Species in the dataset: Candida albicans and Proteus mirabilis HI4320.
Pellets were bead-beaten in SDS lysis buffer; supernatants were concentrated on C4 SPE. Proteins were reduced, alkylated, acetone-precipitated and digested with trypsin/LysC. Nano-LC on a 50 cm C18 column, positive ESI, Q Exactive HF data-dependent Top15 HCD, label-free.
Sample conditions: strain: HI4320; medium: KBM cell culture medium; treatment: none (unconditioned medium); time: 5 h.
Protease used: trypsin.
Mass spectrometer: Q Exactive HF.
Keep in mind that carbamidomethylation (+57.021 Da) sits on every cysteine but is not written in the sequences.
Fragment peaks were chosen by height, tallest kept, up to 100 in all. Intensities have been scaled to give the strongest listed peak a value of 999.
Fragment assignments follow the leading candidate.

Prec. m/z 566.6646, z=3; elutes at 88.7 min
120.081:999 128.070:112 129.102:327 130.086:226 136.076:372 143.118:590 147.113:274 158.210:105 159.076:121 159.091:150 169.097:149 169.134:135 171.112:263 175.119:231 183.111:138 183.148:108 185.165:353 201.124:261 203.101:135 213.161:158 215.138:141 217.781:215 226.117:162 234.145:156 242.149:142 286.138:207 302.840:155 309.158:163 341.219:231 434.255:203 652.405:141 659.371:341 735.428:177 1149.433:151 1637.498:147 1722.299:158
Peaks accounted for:
m/z 147.113: y1 +K
m/z 234.145: y2 +S
m/z 659.371: y6
m/z 213.161: b2 +LV
m/z 341.219: b3 +Q
m/z 129.102: y1-H2O
m/z 130.086: y1-NH3
m/z 185.165: a2
Top hit: LVQLGGTVLGTPQTVSK - 90%
Precursor mass error: -0.2 ppm
Matched intensity: 26%
Taxon: Proteus mirabilis